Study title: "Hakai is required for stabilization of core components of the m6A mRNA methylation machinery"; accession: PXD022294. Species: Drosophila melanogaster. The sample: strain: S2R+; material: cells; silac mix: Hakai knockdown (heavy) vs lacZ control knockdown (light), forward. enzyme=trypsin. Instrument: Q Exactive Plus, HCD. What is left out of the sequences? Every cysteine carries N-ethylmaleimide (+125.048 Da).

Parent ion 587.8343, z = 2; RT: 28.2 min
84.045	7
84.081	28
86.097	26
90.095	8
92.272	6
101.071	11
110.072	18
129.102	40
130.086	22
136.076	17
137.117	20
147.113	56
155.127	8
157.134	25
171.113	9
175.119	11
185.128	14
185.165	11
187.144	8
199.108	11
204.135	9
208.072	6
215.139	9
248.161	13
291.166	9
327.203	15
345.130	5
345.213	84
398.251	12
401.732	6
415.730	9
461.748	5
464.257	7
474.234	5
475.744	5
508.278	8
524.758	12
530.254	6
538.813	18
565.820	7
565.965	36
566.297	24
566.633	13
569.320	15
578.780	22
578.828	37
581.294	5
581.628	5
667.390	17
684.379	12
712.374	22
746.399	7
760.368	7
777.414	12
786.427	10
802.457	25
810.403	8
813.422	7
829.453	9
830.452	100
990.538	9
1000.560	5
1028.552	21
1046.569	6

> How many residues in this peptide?
Peptide length = 11 residues.

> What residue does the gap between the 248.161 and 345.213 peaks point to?
The peaks are 97.052 apart, matching proline (P) with residue mass 97.053.

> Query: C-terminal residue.
Lysine (K).

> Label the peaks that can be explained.
147.113	y1 +K
248.161	y2 +T
345.213	y3 +P
508.278	y4 +Y
777.414	y7 +PAT
990.538	y9 +GR
185.128	b2 +AI
398.251	b4 +GR
667.390	b7 +PAT
830.452	b8 +Y
415.730	b8++
464.257	b9++ +P
1028.552	b10 +T
129.102	y1-H2O
130.086	y1-NH3
327.203	y3-H2O
813.422	b8-NH3
157.134	a2
802.457	a8
1000.560	a10
578.828	prec-H2O++
171.113	IG internal
199.108	PT internal
84.081	imm. K-NH3
86.097	imm. L/I
136.076	imm. Y

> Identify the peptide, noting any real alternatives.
{"AIGRPATYPTK": "99%"}

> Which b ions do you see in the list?
b2, b4, b7, b8, b9 and b10.

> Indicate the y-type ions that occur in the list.
y1, y2, y3, y4, y7 and y9.

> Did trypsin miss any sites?
Missed sites: 0.

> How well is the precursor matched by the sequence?
The theoretical value, m/z 587.8326, yields a relative error of +2.9 ppm.